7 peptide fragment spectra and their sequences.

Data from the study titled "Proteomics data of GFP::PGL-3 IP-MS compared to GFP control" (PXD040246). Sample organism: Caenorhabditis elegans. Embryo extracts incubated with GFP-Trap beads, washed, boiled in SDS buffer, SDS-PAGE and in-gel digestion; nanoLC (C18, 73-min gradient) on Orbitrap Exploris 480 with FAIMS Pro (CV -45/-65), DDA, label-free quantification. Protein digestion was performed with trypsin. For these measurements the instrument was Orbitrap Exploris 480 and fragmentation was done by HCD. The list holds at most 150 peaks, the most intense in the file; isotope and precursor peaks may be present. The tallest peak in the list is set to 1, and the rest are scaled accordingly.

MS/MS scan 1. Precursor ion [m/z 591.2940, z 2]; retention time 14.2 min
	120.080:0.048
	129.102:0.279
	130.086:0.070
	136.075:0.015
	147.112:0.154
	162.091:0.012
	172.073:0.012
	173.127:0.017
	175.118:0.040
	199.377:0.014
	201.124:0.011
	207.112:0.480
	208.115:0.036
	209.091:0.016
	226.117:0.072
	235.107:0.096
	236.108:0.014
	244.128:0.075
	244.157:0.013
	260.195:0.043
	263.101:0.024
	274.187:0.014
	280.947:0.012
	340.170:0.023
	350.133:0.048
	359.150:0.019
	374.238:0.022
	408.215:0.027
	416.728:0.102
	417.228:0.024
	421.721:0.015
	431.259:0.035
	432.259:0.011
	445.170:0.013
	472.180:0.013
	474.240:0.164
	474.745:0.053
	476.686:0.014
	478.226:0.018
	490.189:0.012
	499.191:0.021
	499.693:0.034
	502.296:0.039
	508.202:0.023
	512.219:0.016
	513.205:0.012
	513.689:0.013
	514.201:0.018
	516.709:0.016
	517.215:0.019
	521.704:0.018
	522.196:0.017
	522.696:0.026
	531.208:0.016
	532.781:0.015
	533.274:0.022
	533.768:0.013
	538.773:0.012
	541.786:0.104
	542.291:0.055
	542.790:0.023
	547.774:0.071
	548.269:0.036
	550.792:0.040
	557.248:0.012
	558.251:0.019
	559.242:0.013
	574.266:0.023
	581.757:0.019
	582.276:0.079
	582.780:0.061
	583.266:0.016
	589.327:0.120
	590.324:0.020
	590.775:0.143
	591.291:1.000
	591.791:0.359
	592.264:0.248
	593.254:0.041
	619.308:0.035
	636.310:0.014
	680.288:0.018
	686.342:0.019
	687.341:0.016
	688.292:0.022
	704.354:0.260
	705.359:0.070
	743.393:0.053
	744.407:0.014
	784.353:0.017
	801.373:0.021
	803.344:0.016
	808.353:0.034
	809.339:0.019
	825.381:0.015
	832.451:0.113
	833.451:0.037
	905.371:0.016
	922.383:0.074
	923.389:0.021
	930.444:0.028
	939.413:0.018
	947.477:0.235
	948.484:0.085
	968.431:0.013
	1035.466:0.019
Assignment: SFDKDSAGNLK
ID confidence: firm
Alternative assignments: none
PTMs: none
Error: +0.9 ppm
Intensity explained: 71%
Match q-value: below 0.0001
Organism: Caenorhabditis elegans
Marked peaks: [(147.112, "y1"), (260.195, "y2"), (374.238, "y3"), (431.259, "y4"), (502.296, "y5"), (589.327, "y6"), (704.354, "y7"), (832.451, "y8"), (416.728, "y8^2"), (947.477, "y9"), (474.240, "y9^2"), (547.774, "y10^2"), (235.107, "b2"), (350.133, "b3"), (478.226, "b4"), (593.254, "b5"), (680.288, "b6"), (922.383, "b9"), (1035.466, "b10"), (129.102, "y1-H2O"), (130.086, "y1-NH3"), (686.342, "y7-H2O"), (408.215, "y8-NH3^2"), (930.444, "y9-NH3"), (538.773, "y10-H2O^2"), (207.112, "a2"), (591.291, "parent^2"), (172.073, "internal GN"), (244.128, "internal DK"), (263.101, "internal FD"), (120.080, "immonium F"), (208.115, "a2 13C"), (236.108, "b2 13C"), (417.228, "y8^2 13C"), (432.259, "y4 13C"), (474.745, "y9^2 13C"), (591.791, "parent^2 13C"), (687.341, "y7-H2O 13C"), (705.359, "y7 13C"), (833.451, "y8 13C"), (923.389, "b9 13C"), (948.484, "y9 13C")]

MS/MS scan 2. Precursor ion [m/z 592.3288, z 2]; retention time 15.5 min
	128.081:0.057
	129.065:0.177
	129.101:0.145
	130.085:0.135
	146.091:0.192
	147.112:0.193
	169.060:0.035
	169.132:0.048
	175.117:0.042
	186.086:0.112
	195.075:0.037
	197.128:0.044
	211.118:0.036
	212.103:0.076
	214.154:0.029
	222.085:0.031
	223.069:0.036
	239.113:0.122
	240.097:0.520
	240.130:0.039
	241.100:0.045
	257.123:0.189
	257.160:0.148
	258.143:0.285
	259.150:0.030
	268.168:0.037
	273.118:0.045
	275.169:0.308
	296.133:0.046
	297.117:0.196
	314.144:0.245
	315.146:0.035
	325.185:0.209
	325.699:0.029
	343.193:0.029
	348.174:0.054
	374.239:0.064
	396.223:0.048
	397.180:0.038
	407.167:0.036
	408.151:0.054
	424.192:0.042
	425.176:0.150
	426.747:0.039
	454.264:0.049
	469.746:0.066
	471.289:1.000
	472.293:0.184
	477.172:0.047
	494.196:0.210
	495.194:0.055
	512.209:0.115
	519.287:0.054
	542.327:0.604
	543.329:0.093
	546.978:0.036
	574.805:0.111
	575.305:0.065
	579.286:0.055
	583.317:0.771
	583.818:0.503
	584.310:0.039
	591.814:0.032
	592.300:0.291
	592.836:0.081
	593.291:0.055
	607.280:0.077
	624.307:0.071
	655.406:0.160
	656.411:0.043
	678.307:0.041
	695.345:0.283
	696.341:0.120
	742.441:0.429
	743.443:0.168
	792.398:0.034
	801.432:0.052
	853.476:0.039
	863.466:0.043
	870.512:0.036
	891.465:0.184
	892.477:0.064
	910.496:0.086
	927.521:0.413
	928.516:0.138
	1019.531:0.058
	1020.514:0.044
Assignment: QQGQSIAPVQK
ID confidence: good
Alternative assignments: none
PTMs: none
Error: +6.2 ppm
Intensity explained: 77%
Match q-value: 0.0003
Organism: Caenorhabditis elegans
Marked peaks: [(147.112, "y1"), (275.169, "y2"), (374.239, "y3"), (471.289, "y4"), (542.327, "y5"), (655.406, "y6"), (742.441, "y7"), (927.521, "y9"), (257.123, "b2"), (314.144, "b3"), (129.101, "y1-H2O"), (130.085, "y1-NH3"), (257.160, "y2-H2O"), (258.143, "y2-NH3"), (454.264, "y4-NH3"), (853.476, "y8-NH3"), (426.747, "y8-H2O^2"), (910.496, "y9-NH3"), (519.287, "y10-H2O^2"), (239.113, "b2-H2O"), (240.097, "b2-NH3"), (296.133, "b3-H2O"), (297.117, "b3-NH3"), (424.192, "b4-H2O"), (425.176, "b4-NH3"), (512.209, "b5-NH3"), (624.307, "b6-H2O"), (695.345, "b7-H2O"), (792.398, "b8-H2O"), (891.465, "b9-H2O"), (1019.531, "b10-H2O"), (1020.514, "b10-NH3"), (583.317, "parent-H2O^2"), (169.132, "internal PV-CO"), (186.086, "internal QG"), (197.128, "internal PV"), (273.118, "internal GQS"), (325.185, "internal PVQ"), (396.223, "internal APVQ"), (241.100, "b2-NH3 13C"), (315.146, "b3 13C"), (472.293, "y4 13C"), (543.329, "y5 13C"), (583.818, "parent-H2O^2 13C"), (656.411, "y6 13C"), (743.443, "y7 13C"), (928.516, "y9 13C")]

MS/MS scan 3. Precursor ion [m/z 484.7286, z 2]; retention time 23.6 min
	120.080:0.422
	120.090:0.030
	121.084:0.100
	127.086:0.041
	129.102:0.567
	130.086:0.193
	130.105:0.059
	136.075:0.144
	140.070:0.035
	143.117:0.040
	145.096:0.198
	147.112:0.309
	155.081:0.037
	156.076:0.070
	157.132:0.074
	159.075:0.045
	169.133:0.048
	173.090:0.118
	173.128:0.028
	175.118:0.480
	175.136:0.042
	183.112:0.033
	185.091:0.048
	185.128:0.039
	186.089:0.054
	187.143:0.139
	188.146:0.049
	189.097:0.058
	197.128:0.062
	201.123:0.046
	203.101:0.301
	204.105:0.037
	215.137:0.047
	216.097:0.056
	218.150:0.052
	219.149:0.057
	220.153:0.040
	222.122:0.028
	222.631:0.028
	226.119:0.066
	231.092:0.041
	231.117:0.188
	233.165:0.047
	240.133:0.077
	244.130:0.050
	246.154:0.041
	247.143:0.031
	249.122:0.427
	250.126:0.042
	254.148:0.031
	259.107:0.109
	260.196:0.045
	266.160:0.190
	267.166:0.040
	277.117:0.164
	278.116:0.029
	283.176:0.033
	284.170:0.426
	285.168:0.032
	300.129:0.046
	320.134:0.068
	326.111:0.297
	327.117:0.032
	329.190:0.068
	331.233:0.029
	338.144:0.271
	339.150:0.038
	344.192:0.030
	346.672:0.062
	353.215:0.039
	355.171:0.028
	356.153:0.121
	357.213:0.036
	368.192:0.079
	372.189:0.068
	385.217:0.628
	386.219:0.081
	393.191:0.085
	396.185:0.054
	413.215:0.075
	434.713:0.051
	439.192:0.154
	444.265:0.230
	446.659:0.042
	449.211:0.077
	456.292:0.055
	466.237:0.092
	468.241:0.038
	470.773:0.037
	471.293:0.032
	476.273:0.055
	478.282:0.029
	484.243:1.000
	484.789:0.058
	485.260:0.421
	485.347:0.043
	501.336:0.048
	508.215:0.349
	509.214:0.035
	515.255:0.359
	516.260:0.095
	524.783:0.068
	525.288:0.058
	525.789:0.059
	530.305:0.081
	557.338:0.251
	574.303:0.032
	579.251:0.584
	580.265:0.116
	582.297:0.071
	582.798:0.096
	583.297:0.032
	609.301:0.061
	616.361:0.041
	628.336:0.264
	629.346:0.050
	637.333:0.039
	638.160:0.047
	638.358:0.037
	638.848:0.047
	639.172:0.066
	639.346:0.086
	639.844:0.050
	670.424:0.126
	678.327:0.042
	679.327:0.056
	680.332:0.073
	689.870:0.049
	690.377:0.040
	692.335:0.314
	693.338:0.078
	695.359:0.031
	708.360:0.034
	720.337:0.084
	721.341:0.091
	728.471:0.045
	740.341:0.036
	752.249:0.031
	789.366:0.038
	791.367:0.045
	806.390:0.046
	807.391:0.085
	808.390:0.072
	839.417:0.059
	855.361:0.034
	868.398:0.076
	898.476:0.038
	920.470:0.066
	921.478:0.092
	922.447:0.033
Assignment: EFLADM(+15.99)AR
ID confidence: firm
Alternative assignments: none
PTMs: oxidation on M6
Error: -0.7 ppm
Intensity explained: 26%
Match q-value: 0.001
Organism: Caenorhabditis elegans
Marked peaks: [(175.118, "y1"), (246.154, "y2"), (393.191, "y3"), (508.215, "y4"), (579.251, "y5"), (692.335, "y6"), (346.672, "y6^2"), (277.117, "b2"), (329.190, "y3-CH4SO"), (515.255, "y5-CH4SO"), (628.336, "y6-CH4SO"), (259.107, "b2-H2O"), (372.189, "b3-H2O"), (249.122, "a2"), (120.080, "immonium F"), (121.084, "immonium F 13C"), (250.126, "a2 13C"), (509.214, "y4 13C"), (516.260, "y5-CH4SO 13C"), (693.338, "y6 13C")]

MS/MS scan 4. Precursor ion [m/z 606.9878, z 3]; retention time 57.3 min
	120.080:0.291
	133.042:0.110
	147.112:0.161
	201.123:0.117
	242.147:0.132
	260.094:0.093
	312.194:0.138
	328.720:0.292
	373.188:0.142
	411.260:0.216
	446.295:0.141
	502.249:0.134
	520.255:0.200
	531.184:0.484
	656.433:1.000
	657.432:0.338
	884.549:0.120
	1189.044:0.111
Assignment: QIMFPTGC(+57.02)DIPLTVVK
ID confidence: good
Alternative assignments: none
PTMs: carbamidomethylation on C8
Error: -0.2 ppm
Intensity explained: 92%
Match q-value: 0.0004
Organism: Caenorhabditis elegans
Marked peaks: [(147.112, "y1"), (446.295, "y4"), (656.433, "y6"), (328.720, "y6^2"), (884.549, "y8"), (242.147, "b2"), (373.188, "b3"), (520.255, "b4"), (502.249, "b4-H2O"), (201.123, "internal TV"), (411.260, "internal PLTV"), (531.184, "internal PTGC(+57.02)D"), (120.080, "immonium F"), (133.042, "immonium C(cam)"), (657.432, "y6 13C")]

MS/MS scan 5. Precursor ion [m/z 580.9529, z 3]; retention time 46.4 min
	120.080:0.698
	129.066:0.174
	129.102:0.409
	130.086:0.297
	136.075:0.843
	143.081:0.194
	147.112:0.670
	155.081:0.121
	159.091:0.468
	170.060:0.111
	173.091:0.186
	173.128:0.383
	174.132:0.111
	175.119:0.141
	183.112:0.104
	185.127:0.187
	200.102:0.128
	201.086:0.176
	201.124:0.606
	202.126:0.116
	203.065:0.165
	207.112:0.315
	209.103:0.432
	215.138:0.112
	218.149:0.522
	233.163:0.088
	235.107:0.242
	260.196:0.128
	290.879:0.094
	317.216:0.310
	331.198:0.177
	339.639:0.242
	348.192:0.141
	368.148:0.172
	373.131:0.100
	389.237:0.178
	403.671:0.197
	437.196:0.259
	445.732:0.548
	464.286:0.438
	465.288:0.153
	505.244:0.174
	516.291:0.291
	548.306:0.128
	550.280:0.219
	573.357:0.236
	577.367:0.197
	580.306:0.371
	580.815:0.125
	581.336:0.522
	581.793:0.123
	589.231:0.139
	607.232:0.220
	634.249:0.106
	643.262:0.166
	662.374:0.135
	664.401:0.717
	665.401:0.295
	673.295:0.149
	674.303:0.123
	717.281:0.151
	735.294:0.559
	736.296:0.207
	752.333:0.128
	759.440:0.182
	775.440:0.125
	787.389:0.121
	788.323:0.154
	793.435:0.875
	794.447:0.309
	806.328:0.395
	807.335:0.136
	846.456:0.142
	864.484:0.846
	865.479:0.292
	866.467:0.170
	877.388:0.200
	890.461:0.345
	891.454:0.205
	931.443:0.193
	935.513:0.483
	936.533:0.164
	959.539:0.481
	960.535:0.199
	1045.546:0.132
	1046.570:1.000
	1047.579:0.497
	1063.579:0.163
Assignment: YAGEDAAGAAAESLFVAK
ID confidence: firm
Alternative assignments: none
PTMs: none
Error: +0.1 ppm
Intensity explained: 52%
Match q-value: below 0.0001
Organism: Caenorhabditis elegans
Marked peaks: [(147.112, "y1"), (218.149, "y2"), (317.216, "y3"), (464.286, "y4"), (577.367, "y5"), (664.401, "y6"), (793.435, "y7"), (864.484, "y8"), (935.513, "y9"), (1063.579, "y11"), (235.107, "b2"), (607.232, "b6"), (735.294, "b8"), (806.328, "b9"), (129.102, "y1-H2O"), (130.086, "y1-NH3"), (201.124, "y2-NH3"), (775.440, "y7-H2O"), (846.456, "y8-H2O"), (1045.546, "y11-H2O"), (589.231, "b6-H2O"), (717.281, "b8-H2O"), (788.323, "b9-H2O"), (207.112, "a2"), (129.066, "internal AG"), (143.081, "internal AA"), (173.091, "internal AE-CO"), (200.102, "internal AAG"), (201.086, "internal AE"), (348.192, "internal SLF"), (373.131, "internal AGED"), (120.080, "immonium F"), (136.075, "immonium Y"), (202.126, "y2-NH3 13C"), (465.288, "y4 13C"), (665.401, "y6 13C"), (736.296, "b8 13C"), (807.335, "b9 13C")]

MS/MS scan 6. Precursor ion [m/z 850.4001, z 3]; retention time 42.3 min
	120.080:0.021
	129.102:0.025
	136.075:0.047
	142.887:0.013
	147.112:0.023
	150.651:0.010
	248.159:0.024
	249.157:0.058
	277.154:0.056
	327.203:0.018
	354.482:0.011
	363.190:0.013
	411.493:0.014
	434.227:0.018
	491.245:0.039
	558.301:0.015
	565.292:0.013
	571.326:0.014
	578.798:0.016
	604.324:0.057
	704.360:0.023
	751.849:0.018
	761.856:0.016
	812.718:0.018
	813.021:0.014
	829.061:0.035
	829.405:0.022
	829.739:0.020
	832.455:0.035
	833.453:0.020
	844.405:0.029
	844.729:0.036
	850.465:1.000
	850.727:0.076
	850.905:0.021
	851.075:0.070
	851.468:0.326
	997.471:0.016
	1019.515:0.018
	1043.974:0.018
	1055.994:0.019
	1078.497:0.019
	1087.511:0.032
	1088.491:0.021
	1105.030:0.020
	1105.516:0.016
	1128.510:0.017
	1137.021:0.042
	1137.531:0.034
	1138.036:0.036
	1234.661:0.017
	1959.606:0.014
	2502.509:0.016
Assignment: LYVSGVREDHTEDM(+15.99)LTEYFTK
ID confidence: good
Alternative assignments: none
PTMs: oxidation on M14
Error: -0.3 ppm
Intensity explained: 22%
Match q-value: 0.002
Organism: Caenorhabditis elegans
Marked peaks: [(147.112, "y1"), (248.159, "y2"), (558.301, "y4"), (1043.974, "y17^2"), (1137.021, "y19^2"), (277.154, "b2"), (1019.515, "b9"), (578.798, "b10^2"), (129.102, "y1-H2O"), (1078.497, "y18-H2O^2"), (1105.030, "y19-CH4SO^2"), (1128.510, "y19-NH3^2"), (249.157, "a2"), (829.061, "parent-CH4SO^3"), (844.405, "parent-H2O^3"), (844.729, "parent-NH3^3"), (120.080, "immonium F"), (136.075, "immonium Y"), (1137.531, "y19^2 13C"), (1138.036, "y19^2 13C2")]

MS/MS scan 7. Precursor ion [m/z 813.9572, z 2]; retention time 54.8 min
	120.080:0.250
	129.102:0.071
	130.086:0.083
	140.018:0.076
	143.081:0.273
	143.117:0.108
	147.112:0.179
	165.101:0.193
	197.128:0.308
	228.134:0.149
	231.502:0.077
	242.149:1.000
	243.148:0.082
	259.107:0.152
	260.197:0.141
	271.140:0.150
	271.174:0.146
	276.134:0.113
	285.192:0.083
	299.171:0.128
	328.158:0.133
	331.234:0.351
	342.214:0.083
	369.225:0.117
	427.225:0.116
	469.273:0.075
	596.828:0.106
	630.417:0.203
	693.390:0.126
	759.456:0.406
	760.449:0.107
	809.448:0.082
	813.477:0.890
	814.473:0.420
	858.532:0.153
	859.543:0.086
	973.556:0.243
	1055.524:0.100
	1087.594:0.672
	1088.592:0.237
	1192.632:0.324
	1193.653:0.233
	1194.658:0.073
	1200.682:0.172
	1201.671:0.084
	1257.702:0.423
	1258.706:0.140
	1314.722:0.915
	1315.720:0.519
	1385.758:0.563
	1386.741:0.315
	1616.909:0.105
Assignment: AAVAGGLNDVESLVALK
ID confidence: firm
Alternative assignments: none
PTMs: none
Error: +0.6 ppm
Intensity explained: 60%
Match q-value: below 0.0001
Organism: Caenorhabditis elegans
Marked peaks: [(147.112, "y1"), (260.197, "y2"), (331.234, "y3"), (630.417, "y6"), (759.456, "y7"), (858.532, "y8"), (973.556, "y9"), (1087.594, "y10"), (1200.682, "y11"), (1257.702, "y12"), (1314.722, "y13"), (1385.758, "y14"), (693.390, "y14^2"), (143.081, "b2"), (242.149, "b3"), (427.225, "b6"), (129.102, "y1-H2O"), (130.086, "y1-NH3"), (228.134, "internal LN"), (299.171, "internal AVAG"), (859.543, "y8 13C"), (1088.592, "y10 13C"), (1258.706, "y12 13C"), (1315.720, "y13 13C")]